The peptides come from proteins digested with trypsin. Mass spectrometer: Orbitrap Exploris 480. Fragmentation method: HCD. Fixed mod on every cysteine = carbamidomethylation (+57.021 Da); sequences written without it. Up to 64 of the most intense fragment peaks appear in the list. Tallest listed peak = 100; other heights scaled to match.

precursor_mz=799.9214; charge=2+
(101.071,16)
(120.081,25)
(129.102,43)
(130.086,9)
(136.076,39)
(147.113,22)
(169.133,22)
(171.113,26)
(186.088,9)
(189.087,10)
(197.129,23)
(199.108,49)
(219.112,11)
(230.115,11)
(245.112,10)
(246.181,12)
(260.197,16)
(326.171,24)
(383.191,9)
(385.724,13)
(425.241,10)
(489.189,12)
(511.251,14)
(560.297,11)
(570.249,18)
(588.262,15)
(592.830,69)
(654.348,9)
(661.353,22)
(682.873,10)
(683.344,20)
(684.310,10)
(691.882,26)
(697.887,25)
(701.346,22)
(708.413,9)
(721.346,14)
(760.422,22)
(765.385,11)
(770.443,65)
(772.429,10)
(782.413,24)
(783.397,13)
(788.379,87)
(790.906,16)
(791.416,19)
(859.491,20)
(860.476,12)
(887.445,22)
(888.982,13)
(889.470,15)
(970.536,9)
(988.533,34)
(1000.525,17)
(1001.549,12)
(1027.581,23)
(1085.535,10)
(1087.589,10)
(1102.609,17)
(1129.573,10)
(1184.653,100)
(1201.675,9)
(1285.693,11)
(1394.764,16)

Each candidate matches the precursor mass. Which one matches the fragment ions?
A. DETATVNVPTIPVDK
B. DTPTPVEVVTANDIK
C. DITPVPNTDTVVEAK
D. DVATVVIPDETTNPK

DTPTPVEVVTANDIK, choice B. b and y ion matches: 1 for A, 12 for B, 1 for C and 2 for D.

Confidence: probable
Peak annotations: y1+ +K 147.113; y2+ +I 260.197; y5+ +AND 560.297; y6+ +T 661.353; y7+ +V 760.422; y8+ +V 859.491; y9+ +E 988.533; y10+ +V 1087.589; y11+ +P 1184.653; y11++ 592.830; y12+ +T 1285.693; y13++ +P 691.882; y1-H2O+ 129.102; y1-NH3+ 130.086; y13-H2O++ 682.873; a2+ 189.087; prec-H2O++ 790.906; internal PVE 326.171; internal PVEV 425.241